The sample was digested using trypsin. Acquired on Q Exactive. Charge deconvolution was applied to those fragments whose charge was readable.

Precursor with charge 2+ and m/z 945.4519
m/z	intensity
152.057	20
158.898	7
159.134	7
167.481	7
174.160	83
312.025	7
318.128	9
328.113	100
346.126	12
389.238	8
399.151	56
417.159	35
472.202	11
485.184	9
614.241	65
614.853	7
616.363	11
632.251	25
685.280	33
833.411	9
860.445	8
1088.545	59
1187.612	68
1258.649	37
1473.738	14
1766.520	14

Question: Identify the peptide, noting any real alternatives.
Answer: (ac)-SDTANTAVEVDEQVIEK
Probability correct: 0.99
Close rivals: n/a

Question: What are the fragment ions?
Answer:
- a3, 318.128
- b3-H2O, 328.113
- b3, 346.126
- y3, 389.238
- b4-H2O, 399.151
- b4, 417.159
- internal-VDEQ, 472.202
- b6-H2O, 614.241
- y5, 616.363
- b6, 632.251
- b7-H2O, 685.280
- y9, 1088.545
- y10, 1187.612
- y11, 1258.649
- y13, 1473.738

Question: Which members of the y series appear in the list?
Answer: y3, y5, y9, y10, y11 and y13.

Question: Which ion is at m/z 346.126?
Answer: It is b3 at m/z 346.126: the first 3 residues (SDT), charge 1+.

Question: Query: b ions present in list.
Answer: b3, b4 and b6.